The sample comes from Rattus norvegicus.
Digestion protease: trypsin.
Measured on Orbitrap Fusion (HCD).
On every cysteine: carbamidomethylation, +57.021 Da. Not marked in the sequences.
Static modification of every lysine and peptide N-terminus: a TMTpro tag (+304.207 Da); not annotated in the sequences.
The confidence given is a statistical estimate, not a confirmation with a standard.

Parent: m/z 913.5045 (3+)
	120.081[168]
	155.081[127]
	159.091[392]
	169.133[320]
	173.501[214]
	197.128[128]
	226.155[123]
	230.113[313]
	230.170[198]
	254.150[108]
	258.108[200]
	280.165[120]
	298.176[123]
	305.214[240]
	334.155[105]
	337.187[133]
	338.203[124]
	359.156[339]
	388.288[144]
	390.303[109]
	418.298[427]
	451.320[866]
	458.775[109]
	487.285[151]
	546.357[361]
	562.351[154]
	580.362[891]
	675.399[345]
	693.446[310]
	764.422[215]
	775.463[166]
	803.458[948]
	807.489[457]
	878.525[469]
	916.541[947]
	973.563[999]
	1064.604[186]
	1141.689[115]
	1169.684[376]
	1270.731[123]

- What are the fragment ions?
  451.32 = y1 +K | 580.36 = y2 +E | 693.45 = y3 +L | 807.49 = y4 +N | 878.53 = y5 +A | 1064.60 = y6 +W | 418.30 = b1 +L | 546.36 = b2 +Q | 675.40 = b3 +E | 803.46 = b4 +Q | 916.54 = b5 +L | 973.56 = b6 +G | 1169.68 = b8 +PV | 1270.73 = b9 +T | 562.35 = y2-H2O | 390.30 = a1 | 775.46 = a4 | 1141.69 = a8 | 155.08 = internal-GP | 169.13 = internal-PV-CO | 197.13 = internal-PV | 230.11 = internal-TQ | 254.15 = internal-GPV | 258.11 = internal-QE | 280.17 = internal-PVT-H2O | 298.18 = internal-PVT | 334.16 = internal-FW | 359.16 = internal-TQE | 120.08 = imm F | 159.09 = imm W | 305.21 = intact tag

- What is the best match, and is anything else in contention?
  LQEQLGPVTQEFWANLEK, secure